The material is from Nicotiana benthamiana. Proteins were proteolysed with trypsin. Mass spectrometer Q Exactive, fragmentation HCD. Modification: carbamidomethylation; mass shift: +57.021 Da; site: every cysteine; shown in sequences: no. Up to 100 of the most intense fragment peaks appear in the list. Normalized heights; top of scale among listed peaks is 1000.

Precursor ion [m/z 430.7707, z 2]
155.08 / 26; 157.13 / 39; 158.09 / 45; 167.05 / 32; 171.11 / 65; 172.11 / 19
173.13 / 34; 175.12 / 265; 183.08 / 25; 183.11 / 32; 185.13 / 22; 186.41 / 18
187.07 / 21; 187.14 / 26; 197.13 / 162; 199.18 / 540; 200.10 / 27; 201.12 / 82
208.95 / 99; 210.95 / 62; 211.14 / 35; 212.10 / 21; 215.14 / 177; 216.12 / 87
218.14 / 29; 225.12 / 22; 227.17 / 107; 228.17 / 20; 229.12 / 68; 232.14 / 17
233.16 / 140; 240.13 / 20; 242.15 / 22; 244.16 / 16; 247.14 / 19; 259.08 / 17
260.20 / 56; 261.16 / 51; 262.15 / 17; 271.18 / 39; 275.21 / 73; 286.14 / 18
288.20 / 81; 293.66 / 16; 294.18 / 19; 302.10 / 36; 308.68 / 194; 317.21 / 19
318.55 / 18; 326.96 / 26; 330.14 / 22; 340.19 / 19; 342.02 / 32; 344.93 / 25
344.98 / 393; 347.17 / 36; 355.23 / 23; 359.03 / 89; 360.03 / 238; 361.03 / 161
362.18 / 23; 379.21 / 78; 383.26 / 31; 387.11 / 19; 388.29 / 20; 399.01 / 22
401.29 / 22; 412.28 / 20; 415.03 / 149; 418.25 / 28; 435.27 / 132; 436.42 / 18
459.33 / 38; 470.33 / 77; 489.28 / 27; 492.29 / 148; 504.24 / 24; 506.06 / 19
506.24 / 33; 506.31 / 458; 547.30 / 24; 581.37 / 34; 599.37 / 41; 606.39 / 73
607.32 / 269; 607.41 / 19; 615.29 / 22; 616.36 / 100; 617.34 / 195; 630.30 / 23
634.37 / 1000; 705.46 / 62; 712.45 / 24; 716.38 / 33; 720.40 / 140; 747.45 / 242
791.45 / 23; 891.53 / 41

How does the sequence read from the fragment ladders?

The precursor ion at m/z 430.7707 carries charge 2+, so its neutral mass is 859.527 Da.

Series: y; read from: C-terminus; start: water plus a proton (19.018):
y1 175.12: +156.10 = R
y2 288.20: +113.08 = L/I
y3 435.27: +147.07 = F
y4 506.31: +71.04 = A
y5 634.37: +128.06 = Q
y6 747.45: +113.08 = L/I
Spacing between the final y ion and MH+: 113.08 = L/I

The b-ion series, read from the N-terminus, with a start of 1.007 (one proton):
b2 227.17: +226.16 = perhaps L/I + L/I
b3 355.23: +128.06 = Q

Matched peptide: LLQAFLR. Calculated mass: 859.528 Da. The ladders do not distinguish L from I.

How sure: near certain
Interpreted peaks:
ion	m/z
y1	175.12
y2	288.20
y3	435.27
y4	506.31
y5	634.37
y6	747.45
b2	227.17
b3	355.23
y1-NH3	158.09
y2-NH3	271.18
y3-NH3	418.25
y4-NH3	489.28
y5-NH3	617.34
a2	199.18
int(QA-CO)	172.11
int(QA)	200.10
int(FL-CO)	233.16
int(LQ)	242.15
int(FL)	261.16
int(QAF)	347.17